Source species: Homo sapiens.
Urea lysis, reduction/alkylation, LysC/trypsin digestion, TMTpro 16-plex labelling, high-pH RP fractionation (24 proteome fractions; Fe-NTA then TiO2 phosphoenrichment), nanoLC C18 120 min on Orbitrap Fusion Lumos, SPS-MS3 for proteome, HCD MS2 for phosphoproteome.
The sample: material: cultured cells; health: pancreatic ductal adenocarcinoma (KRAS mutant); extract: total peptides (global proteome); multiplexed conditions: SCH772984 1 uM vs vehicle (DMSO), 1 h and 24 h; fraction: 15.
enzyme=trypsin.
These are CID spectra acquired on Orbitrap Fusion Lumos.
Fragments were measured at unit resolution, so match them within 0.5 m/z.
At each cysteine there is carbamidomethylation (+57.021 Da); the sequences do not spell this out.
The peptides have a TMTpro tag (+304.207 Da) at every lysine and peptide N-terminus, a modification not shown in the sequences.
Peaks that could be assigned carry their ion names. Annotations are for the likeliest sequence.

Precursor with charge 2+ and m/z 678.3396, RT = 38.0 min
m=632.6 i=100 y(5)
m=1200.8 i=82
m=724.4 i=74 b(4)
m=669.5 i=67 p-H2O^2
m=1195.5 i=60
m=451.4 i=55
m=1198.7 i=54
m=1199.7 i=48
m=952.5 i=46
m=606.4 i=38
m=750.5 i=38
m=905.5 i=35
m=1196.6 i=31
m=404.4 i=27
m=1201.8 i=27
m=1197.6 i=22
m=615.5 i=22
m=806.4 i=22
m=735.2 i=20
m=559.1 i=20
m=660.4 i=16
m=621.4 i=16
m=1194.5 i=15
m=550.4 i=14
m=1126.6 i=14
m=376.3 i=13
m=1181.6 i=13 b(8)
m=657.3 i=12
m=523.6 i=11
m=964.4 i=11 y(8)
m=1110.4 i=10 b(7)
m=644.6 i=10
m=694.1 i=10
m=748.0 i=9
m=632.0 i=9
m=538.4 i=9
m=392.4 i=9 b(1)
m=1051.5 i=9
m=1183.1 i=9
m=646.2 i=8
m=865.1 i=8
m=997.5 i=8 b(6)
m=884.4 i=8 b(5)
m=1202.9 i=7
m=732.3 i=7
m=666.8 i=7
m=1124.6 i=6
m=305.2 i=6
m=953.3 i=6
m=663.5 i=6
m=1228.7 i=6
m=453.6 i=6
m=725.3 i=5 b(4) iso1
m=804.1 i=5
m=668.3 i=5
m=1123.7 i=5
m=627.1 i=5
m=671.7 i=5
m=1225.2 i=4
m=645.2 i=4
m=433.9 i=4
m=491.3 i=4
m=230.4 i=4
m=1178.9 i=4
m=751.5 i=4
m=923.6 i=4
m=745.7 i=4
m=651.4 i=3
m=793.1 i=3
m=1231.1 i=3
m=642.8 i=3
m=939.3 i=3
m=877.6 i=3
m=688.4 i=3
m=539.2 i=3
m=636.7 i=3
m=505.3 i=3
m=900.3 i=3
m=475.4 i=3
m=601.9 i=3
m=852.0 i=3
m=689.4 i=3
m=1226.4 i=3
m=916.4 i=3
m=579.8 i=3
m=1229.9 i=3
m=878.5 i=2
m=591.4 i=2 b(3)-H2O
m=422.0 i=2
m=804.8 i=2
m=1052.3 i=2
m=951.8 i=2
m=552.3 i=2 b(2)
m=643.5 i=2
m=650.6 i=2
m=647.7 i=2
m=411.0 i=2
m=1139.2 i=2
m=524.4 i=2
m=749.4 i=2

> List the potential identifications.
SCGDCLLAR
How sure: 0.95

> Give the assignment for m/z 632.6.
Ion y(5) is the peak at m/z 632.6: the last 5 residues (CLLAR), charge 1+.

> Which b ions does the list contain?
b1, b2, b4, b5, b6, b7 and b8.

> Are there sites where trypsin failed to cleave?
It has none.

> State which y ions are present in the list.
y5 and y8.